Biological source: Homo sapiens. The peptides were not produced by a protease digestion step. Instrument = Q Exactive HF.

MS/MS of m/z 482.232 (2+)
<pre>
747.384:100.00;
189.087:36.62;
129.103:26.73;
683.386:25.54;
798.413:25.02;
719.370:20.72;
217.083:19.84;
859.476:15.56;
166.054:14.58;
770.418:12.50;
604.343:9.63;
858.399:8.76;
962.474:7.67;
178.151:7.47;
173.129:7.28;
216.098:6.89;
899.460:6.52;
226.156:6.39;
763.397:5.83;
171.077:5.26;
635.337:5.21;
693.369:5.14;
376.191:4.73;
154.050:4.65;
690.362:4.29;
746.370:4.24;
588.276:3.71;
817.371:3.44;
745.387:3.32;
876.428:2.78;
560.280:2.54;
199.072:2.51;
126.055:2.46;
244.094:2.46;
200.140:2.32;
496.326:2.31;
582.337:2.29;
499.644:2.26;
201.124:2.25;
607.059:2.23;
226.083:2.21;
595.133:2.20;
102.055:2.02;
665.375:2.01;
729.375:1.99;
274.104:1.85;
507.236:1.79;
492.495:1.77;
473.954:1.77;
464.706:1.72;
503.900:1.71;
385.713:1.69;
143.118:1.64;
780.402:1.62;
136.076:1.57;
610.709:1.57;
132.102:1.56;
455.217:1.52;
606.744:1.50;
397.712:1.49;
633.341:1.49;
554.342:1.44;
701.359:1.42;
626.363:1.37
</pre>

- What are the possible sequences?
  SEGGRTPLM(+15.99), probability 99%

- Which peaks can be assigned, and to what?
  166.054 y1 +M(+15.99)
376.191 y3 +PL
633.341 y5 +RT
690.362 y6 +G
747.384 y7 +G
876.428 y8 +E
217.083 b2 +SE
274.104 b3 +G
588.276 b6 +GRT
798.413 b8 +PL
626.363 y6-CH4SO
683.386 y7-CH4SO
729.375 y7-H2O
199.072 b2-H2O
780.402 b8-H2O
189.087 a2
560.280 a6
770.418 a8
226.083 int EGG-H2O
244.094 int EGG
102.055 Imm-E

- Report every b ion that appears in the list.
  b2, b3, b6 and b8.

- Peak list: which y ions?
  y1, y3, y5, y6, y7 and y8.